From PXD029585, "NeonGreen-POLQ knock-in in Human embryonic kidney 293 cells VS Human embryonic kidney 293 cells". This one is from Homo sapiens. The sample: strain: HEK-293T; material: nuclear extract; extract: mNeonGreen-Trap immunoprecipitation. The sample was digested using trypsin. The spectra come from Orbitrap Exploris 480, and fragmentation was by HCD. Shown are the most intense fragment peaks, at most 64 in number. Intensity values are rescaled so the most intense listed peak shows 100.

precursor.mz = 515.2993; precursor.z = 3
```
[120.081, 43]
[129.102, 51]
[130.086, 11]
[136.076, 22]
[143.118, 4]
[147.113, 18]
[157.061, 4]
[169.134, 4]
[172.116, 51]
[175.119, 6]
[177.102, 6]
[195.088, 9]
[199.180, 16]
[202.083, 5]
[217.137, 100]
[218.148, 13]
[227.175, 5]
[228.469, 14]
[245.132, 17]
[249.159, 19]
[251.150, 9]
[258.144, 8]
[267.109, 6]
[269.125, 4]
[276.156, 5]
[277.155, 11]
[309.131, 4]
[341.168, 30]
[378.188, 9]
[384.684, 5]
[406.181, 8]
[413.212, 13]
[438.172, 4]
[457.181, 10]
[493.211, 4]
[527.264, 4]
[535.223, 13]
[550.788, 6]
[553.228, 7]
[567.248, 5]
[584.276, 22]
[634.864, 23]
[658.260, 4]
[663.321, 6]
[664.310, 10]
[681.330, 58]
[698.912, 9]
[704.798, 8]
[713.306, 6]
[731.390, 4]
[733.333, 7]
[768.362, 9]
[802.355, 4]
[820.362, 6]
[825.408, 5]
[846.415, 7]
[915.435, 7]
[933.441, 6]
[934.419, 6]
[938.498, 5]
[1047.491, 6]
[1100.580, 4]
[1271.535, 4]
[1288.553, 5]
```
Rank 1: FKARPELEELLAK (confidence 0.90)
Modifications: none; Elemental formula: C71H118N18O20; Calculated mass: 1542.8770 Da; Share of listed intensity explained: 22%; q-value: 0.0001; Species: Homo sapiens; Observed mass: 1542.876 Da; Order not fixed by the main ion series: A3-E9
Annotated peaks:
```
[120.081, 43] F immonium
[129.102, 51] y1-H2O
[130.086, 11] y1-NH3
[136.076, 22] ?
[143.118, 4] ?
[147.113, 18] y1
[157.061, 4] ?
[169.134, 4] ?
[172.116, 51] ?
[175.119, 6] ?
[177.102, 6] ?
[195.088, 9] ?
[199.180, 16] ?
[202.083, 5] ?
[217.137, 100] ?
[218.148, 13] y2
[227.175, 5] ?
[228.469, 14] ?
[245.132, 17] ?
[249.159, 19] ?
[251.150, 9] ?
[258.144, 8] ?
[267.109, 6] ?
[269.125, 4] ?
[276.156, 5] ?
[277.155, 11] ?
[309.131, 4] ?
[341.168, 30] ?
[378.188, 9] ?
[384.684, 5] ?
[406.181, 8] ?
[413.212, 13] ?
[438.172, 4] ?
[457.181, 10] ?
[493.211, 4] ?
[527.264, 4] ?
[535.223, 13] ?
[550.788, 6] b9²⁺
[553.228, 7] ?
[567.248, 5] ?
[584.276, 22] ?
[634.864, 23] y11²⁺
[658.260, 4] ?
[663.321, 6] ?
[664.310, 10] ?
[681.330, 58] ?
[698.912, 9] y12²⁺
[704.798, 8] ?
[713.306, 6] ?
[731.390, 4] ?
[733.333, 7] ?
[768.362, 9] ?
[802.355, 4] ?
[820.362, 6] ?
[825.408, 5] ?
[846.415, 7] ?
[915.435, 7] ?
[933.441, 6] ?
[934.419, 6] ?
[938.498, 5] ?
[1047.491, 6] ?
[1100.580, 4] b9
[1271.535, 4] ?
[1288.553, 5] ?
```